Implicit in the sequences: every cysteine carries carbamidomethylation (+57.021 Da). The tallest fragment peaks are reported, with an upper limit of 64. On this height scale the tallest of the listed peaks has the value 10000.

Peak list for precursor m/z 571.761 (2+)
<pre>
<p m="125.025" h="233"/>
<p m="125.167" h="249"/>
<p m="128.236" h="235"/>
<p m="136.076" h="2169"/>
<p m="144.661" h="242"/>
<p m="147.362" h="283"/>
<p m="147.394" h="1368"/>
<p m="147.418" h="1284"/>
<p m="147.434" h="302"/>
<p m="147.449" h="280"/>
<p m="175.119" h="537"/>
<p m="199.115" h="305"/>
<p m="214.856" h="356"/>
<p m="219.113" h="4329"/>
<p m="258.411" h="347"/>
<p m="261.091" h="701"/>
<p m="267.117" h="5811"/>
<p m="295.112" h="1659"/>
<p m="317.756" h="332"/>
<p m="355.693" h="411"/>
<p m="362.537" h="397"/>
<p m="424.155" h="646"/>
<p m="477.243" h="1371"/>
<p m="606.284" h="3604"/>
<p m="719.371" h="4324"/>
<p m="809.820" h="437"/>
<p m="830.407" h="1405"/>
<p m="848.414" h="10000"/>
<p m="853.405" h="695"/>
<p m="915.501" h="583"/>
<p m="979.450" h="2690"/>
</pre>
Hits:
#1 YMELEQSSR (confidence 0.99)
Mods: none; Elemental formula: C47H75N13O18S; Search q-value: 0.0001; Protein: 60 kDa SS-A/Ro ribonucleoprotein homolog (LOC113494479, A0A7E5VK22); Taxon: Trichoplusia ni
Explained peaks: 136.076 -> Y immonium, 175.119 -> y1, 261.091 -> ME internal, 267.117 -> a2, 295.112 -> b2, 424.155 -> b3, 477.243 -> y4, 606.284 -> y5, 719.371 -> y6, 830.407 -> y7-H2O, 848.414 -> y7, 979.450 -> y8

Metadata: The study covers Spodoptera frugiperda and Trichoplusia ni. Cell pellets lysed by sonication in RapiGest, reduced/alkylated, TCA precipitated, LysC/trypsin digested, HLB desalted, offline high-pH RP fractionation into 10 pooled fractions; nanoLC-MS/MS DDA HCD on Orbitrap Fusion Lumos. Recorded for this sample: strain: High Five; material: cells; extract: tryptic peptides, high pH reversed-phase prefractionated; method: MaxQuant Andromeda peak list, HCD FTMS. The digesting enzyme was trypsin. Multiply charged fragments may be listed at their singly charged m/z, since the data were charge-deconvoluted.